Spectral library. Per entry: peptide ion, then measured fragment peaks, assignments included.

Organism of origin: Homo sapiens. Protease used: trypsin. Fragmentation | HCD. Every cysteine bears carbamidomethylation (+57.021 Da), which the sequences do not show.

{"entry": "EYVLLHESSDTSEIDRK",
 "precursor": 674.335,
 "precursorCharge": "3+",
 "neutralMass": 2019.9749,
 "peakList": [[170.118, 380], [175.119, 81], [188.128, 143], [201.123, 303], [215.139, 321], [229.118, 73], [243.134, 532], [247.108, 53], [265.118, 144, "a2+"], [293.113, 91, "b2+"], [303.177, 53], [303.215, 62, "y2+"], [356.219, 49], [374.170, 56, "b3-H2O+"], [402.245, 176], [487.265, 224], [488.308, 109], [531.323, 90, "y4+"], [550.633, 49], [617.300, 78], [618.321, 449], [629.375, 86], [631.331, 83], [656.293, 87], [660.375, 93, "y5+"], [702.326, 167, "y12++"], [731.405, 1000], [744.400, 406], [747.397, 104, "y6+"], [758.868, 56, "y13++"], [815.406, 80, "y14++"], [848.443, 57, "y7+"], [860.446, 263], [864.943, 59, "y15++"], [888.479, 44], [972.510, 460], [973.526, 787], [1137.538, 85, "y10+"], [1155.532, 50, "b10-H2O+"], [1266.592, 67, "y11+"]]}
Match probability: 99%